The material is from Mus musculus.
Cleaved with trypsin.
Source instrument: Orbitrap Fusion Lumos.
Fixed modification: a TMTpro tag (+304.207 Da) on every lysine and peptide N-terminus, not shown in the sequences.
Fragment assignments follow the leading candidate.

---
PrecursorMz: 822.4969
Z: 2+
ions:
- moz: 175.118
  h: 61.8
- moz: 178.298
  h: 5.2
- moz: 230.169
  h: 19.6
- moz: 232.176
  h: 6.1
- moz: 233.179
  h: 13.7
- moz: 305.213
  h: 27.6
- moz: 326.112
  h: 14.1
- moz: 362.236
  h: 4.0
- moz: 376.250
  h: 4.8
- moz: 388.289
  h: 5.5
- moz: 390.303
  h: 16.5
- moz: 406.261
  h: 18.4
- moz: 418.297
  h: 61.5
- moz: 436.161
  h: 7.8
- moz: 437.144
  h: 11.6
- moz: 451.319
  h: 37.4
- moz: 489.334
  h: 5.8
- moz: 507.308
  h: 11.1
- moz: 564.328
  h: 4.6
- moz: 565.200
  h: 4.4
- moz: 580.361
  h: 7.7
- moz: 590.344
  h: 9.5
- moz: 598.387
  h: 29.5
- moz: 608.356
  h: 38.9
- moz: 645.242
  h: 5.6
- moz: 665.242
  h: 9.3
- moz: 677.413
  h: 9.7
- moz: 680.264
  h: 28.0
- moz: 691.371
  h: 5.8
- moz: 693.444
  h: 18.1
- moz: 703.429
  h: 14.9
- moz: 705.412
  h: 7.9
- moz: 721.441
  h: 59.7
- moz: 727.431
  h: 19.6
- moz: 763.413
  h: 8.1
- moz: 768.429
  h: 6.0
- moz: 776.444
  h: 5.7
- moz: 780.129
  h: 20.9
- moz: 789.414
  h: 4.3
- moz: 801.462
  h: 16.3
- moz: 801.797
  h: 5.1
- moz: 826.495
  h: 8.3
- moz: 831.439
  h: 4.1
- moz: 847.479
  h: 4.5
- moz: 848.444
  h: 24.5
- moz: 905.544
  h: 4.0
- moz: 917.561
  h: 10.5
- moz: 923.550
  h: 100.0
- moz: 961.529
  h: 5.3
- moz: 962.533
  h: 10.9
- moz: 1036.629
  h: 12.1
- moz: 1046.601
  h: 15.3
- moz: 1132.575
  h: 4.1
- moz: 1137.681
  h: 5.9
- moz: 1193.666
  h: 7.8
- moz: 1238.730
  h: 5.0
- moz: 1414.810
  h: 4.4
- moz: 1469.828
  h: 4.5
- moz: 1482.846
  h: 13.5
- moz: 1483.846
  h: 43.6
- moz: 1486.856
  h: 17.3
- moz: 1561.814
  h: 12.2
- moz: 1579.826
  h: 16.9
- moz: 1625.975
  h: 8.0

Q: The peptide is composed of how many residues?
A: Peptide length = 9 residues.

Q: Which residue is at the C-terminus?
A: Lysine, K.

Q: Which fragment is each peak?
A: 451.319 = y1 +K, 598.387 = y2 +F, 727.431 = y3 +E, 826.495 = y4 +V, 923.550 = y5 +P, 1036.629 = y6 +L, 1137.681 = y7 +T, 1238.730 = y8 +T, 406.261 = b1 +T, 507.308 = b2 +T, 608.356 = b3 +T, 721.441 = b4 +L, 917.561 = b6 +PV, 1046.601 = b7 +E, 1193.666 = b8 +F, 905.544 = y5-H2O, 590.344 = b3-H2O, 703.429 = b4-H2O, 580.361 = a3, 693.444 = a4, 305.213 = whole tag

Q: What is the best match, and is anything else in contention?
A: TTTLPVEFK
Match probability: 99%

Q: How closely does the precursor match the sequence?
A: The m/z should be 822.4968 in theory, so the error is +0.1 ppm.